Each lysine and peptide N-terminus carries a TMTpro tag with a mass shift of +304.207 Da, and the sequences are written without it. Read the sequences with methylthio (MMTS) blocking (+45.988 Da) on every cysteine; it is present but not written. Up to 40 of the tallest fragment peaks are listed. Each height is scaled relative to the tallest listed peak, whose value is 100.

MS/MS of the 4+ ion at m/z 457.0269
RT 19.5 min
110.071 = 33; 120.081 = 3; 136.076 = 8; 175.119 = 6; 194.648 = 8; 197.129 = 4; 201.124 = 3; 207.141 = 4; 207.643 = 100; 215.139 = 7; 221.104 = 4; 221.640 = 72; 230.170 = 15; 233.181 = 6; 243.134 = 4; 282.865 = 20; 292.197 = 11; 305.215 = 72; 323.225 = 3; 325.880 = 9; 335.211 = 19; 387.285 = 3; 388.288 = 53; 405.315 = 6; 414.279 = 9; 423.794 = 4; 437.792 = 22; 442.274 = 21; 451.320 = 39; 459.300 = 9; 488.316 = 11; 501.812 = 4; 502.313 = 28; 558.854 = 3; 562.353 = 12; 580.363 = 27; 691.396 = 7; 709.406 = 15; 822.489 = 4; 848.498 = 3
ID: HKELEEK
Conf.: 0.99
Calculated mass: 1824.0927 Da
Precursor error: -7.8 ppm
Share of listed intensity explained: 58%
Cleavages seen: 6 of 6
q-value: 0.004
Neutral mass: 1824.078 Da
Cleavage: one end was not made by the enzyme
Order not shown by the fragments: none
Peak labels: 110.071 is immonium H | 215.139 is internal EL-CO | 221.640 is b1++ | 243.134 is internal EL | 292.197 is b2+++ | 305.215 is cleaved tag | 335.211 is b3+++ | 414.279 is a1 | 437.792 is b2++ | 442.274 is b1 | 451.320 is y1 | 502.313 is b3++ | 558.854 is b4++ | 562.353 is y2-H2O | 580.363 is y2 | 691.396 is y3-H2O | 709.406 is y3 | 822.489 is y4

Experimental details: Sample organism: Homo sapiens. The digestion used trypsin. Spectra were acquired by HCD fragmentation; the instrument was Orbitrap Exploris 480.